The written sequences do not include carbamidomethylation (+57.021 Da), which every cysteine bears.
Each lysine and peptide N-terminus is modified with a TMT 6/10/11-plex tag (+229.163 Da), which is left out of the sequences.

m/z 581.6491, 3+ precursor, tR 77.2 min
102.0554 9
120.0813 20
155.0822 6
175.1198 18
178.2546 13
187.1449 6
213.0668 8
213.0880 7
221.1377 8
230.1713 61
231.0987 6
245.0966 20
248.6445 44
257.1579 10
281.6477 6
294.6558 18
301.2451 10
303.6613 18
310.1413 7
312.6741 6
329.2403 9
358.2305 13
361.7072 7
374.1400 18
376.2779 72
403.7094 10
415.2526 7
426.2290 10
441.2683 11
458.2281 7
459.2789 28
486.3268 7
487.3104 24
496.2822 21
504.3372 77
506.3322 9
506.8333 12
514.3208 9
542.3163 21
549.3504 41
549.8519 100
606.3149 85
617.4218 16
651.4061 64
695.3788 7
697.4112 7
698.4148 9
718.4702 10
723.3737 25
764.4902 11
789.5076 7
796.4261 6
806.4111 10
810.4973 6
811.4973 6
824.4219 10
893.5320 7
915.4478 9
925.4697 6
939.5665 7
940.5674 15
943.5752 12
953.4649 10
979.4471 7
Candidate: QTM[+15.9949]PM[+15.9949]EIFQK
Assignment confidence: 0.99
Molecular formula: C71[13C]8H129N15[15N]2O22S2
Calculated monoisotopic mass: 1741.9149 Da
Mass error: +6.1 ppm
Share of listed intensity explained: 47%
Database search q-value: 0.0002
From protein: Radical SAM domain protein (Dhaf_4173, B8FTT9)
Residues: 53-62
Species: Desulfitobacterium hafniense
Neutral mass: 1741.925 Da
Ions assigned:
| m/z | ion |
|---|---|
| 606.3149 | b3 |
| 504.3372 | y2 |
| 376.2779 | y1 |
| 651.4061 | y3 |
| 230.1713 | whole tag |
| 459.2789 | b2 |
| 487.3104 | y2-NH3 |
| 542.3163 | b3-CH4SO |
| 120.0813 | immonium F |
| 374.1400 | internal PM[+15.9949]E |
| 358.2305 | b1 |
| 764.4902 | y4 |
| 441.2683 | b2-H2O |
| 915.4478 | b6-CH4SO |
| 102.0554 | immonium E |
| 486.3268 | y2-H2O |
| 979.4471 | b6 |
| 893.5320 | y5 |

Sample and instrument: The specimen is from Desulfitobacterium hafniense DCB-2. Sample conditions: strain: DCB-2; material: cells; extract: OFF-Gel peptide fraction; fraction: 07. Protein cleavage by trypsin. Instrument: Orbitrap Fusion Lumos, HCD.